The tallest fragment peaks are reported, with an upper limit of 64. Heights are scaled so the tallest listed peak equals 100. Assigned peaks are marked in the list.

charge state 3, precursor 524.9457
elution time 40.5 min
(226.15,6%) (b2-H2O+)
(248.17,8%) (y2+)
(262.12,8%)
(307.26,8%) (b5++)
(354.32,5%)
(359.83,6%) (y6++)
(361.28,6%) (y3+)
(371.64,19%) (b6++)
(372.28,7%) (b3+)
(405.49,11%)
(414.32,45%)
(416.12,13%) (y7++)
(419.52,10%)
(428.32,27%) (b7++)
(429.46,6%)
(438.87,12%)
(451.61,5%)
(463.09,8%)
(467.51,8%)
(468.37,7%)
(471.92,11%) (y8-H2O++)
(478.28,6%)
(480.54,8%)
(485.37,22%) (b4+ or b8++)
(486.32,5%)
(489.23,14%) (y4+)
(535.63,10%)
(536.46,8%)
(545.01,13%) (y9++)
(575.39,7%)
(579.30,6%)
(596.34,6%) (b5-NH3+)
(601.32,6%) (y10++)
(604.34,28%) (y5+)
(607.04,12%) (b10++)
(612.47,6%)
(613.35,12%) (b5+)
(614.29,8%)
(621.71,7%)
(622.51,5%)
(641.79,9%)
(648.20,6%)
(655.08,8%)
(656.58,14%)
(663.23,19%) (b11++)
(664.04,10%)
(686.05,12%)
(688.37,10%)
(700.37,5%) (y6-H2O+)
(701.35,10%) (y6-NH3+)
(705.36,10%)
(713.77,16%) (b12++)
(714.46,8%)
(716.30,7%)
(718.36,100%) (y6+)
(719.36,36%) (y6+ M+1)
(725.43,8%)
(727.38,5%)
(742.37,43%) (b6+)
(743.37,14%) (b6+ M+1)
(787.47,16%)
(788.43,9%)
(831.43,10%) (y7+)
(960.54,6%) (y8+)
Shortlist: {"DKQLQELNDQLTK": 0.99}
Modified residues: none | Chemical formula: C66H113N19O25 | Monoisotopic mass: 1571.8155 Da | Precursor mass error: -0.1 ppm | Protein's organism: Trypanosoma cruzi | Precursor neutral mass: 1571.815 Da | Order not shown by the fragments: D1-Q3

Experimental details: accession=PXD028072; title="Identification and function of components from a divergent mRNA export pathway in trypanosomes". Sample from Trypanosoma cruzi Dm28c. The sample was digested using trypsin. Acquisition was done on LTQ Orbitrap XL ETD. Low-resolution MS/MS; allow 0.5 m/z on fragment masses.